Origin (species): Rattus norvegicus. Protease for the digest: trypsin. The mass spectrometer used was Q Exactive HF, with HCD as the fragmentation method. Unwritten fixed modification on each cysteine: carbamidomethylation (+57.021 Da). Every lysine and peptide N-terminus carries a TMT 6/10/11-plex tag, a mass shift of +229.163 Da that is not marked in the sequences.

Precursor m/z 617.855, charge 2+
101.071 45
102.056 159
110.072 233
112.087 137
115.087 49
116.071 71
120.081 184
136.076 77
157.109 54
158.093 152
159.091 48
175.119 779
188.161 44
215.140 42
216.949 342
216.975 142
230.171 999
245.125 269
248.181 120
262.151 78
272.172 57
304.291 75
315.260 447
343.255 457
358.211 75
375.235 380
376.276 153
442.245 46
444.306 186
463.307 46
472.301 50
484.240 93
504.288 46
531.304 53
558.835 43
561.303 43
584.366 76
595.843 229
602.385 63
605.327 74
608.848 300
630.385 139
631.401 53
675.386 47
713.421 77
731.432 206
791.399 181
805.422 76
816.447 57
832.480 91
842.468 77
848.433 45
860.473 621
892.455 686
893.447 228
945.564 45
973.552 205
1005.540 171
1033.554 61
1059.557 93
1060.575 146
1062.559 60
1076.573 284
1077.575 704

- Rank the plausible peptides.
  #1 ITWTELSR: 0.99

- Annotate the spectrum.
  [(102.056, "immonium E"), (112.087, "immonium R-17"), (157.109, "y1-18"), (158.093, "y1-17"), (159.091, "immonium W"), (175.119, "y1"), (230.171, "cleaved tag"), (245.125, "y2-17"), (262.151, "y2"), (315.260, "a1"), (343.255, "b1"), (358.211, "y3-17"), (375.235, "y3"), (444.306, "b2"), (602.385, "a3"), (605.327, "y5"), (608.848, "precursor-18(2+)"), (630.385, "b3"), (713.421, "b4-18"), (731.432, "b4"), (791.399, "y6"), (832.480, "a5"), (842.468, "b5-18"), (860.473, "b5"), (892.455, "y7"), (945.564, "a6"), (973.552, "b6")]

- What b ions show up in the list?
  b1, b2, b3, b4, b5 and b6.

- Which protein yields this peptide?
  Short chain dehydrogenase/reductase family 39U, member 1 (Sdr39u1, A0A8I6AMY4), residues 72 to 79; number of other genes with the same peptide: 1.

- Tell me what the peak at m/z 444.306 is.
  The peak at m/z 444.306 is the ion b2, which here means the first 2 residues (IT), charge 1+.

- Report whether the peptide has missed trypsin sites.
  None.